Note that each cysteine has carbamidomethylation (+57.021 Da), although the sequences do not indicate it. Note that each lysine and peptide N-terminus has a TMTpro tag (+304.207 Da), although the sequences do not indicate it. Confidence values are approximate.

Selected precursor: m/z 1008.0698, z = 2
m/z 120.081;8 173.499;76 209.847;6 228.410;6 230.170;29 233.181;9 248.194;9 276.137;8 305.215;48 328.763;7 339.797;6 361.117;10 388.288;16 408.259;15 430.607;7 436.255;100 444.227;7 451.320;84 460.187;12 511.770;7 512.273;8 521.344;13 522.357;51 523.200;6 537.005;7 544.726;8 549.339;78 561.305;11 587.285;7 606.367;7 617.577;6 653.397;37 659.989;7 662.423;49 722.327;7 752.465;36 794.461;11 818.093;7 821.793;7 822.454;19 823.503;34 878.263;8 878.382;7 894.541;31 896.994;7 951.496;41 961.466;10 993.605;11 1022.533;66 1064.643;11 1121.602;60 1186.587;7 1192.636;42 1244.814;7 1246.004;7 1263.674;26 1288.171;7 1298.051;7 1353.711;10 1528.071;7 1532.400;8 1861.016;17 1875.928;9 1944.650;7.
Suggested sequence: MLLCEAVAAVMAK
ID confidence: secure
Modifications: only the fixed ones | Chemical formula: C76[13C]14H157N17[15N]4O23S3 | Mass error: -1.2 ppm | Bond coverage: 12 of 12 | Protein: Arginine--tRNA ligase, cytoplasmic (Rars1, P40329) | Position in protein: 635-647 | Protein's organism: Rattus norvegicus | Precursor neutral mass: 2014.125 Da | Residues the ladder does not order: none
Identified fragments: cleaved tag = 305.215, internal-CEA = 361.117, a1 = 408.259, b1 = 436.255, y1 = 451.320, internal-CEAV = 460.187, a2 = 521.344, y2 = 522.357, b2 = 549.339, y3 = 653.397, b3 = 662.423, y4 = 752.465, a4 = 794.461, b4 = 822.454, y5 = 823.503, y6 = 894.541, b5 = 951.496, y7 = 993.605, b6 = 1022.533, y8 = 1064.643, b7 = 1121.602, b8 = 1192.636, b9 = 1263.674, y10 = 1353.711

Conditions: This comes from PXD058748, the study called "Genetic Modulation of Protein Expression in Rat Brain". Sample origin: Rattus norvegicus. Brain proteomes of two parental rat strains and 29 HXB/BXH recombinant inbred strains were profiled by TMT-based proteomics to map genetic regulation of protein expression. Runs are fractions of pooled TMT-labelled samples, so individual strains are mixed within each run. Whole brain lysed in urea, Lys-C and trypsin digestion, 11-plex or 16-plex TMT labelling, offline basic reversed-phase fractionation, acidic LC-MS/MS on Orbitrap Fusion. Recorded for this sample: material: whole brain. The proteins underwent trypsin digestion. Tandem mass spectra were obtained on Orbitrap Fusion by means of HCD fragmentation.